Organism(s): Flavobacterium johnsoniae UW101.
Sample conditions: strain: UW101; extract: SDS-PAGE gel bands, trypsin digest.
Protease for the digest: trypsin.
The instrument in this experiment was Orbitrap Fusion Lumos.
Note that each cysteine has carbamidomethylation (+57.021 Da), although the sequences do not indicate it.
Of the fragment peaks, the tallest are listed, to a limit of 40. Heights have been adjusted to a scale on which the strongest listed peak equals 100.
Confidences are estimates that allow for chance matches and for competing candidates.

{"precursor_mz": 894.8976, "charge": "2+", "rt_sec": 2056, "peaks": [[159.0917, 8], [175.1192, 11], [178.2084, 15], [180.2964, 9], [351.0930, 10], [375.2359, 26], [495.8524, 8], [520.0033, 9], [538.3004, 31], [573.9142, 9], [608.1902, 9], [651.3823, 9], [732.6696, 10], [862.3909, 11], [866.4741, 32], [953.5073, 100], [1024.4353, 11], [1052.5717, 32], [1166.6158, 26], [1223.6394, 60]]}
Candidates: {"MDDGM(+15.99)GNVSSQLYSLR": "toss-up", "M(+15.99)DDGMGNVSSQLYSLR": "toss-up"}
Protein: Uncharacterized protein (Fjoh_0609, A5FMC3); Residues: 104-119; Taxon: Flavobacterium johnsoniae; Observed mass: 1787.781 Da
Annotation, taking the likeliest candidate: 953.5073: y8, 1223.6394: y11, 866.4741: y7, 1052.5717: y9, 538.3004: y4, 1166.6158: y10, 375.2359: y3, 175.1192: y1, 651.3823: y5